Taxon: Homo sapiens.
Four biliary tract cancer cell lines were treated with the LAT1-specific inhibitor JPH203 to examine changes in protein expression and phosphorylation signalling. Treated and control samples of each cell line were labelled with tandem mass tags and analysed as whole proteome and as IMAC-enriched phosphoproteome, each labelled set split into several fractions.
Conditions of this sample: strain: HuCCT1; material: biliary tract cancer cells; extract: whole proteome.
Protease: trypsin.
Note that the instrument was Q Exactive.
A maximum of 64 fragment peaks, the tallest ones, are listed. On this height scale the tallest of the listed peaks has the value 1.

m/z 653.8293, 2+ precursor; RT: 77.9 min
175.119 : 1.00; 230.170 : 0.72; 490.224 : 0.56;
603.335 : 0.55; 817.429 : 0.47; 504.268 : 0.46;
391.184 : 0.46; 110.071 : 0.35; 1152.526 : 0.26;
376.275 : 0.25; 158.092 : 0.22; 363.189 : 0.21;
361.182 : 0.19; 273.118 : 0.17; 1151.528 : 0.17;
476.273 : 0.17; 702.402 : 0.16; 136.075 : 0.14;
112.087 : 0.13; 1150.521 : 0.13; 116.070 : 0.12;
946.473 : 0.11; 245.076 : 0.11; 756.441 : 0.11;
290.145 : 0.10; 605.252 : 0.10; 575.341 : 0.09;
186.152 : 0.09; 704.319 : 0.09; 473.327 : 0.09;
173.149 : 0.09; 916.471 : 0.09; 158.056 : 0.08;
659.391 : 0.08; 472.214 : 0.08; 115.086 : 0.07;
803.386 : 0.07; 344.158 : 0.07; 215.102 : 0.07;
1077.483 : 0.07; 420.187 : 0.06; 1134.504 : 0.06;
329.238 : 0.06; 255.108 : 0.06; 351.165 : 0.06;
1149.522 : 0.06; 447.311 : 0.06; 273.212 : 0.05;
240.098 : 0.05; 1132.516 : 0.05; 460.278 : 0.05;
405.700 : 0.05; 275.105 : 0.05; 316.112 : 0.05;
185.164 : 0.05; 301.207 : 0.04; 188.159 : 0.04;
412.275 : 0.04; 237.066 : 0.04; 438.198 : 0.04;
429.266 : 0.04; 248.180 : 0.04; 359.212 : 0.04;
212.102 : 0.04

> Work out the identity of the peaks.
y1 = 175.119 | tag ion = 230.170 | y4 = 490.224 | b5 = 817.429 | y1-NH3 = 158.092 | y2-NH3 = 273.118 | b4 = 702.402 | imm. R-NH3 = 112.087 | y2 = 290.145 | y5 = 605.252 | y4-H2O = 472.214 | b1 = 329.238 | b2 = 460.278 | internal EDA = 316.112

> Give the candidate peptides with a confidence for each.
[+229.1629]-VMLEDAEDR
Est. probability: 85%
Runners-up: [+229.1629]-VMLEDEADR, probability 15%
The peaks leave doubt about the order of one residue pair.

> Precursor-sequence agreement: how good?
The computed m/z is 653.8292; the error is therefore +0.2 ppm.

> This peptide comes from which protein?
Lysine-specific demethylase 5A (KDM5A, P29375), residues 765 to 773.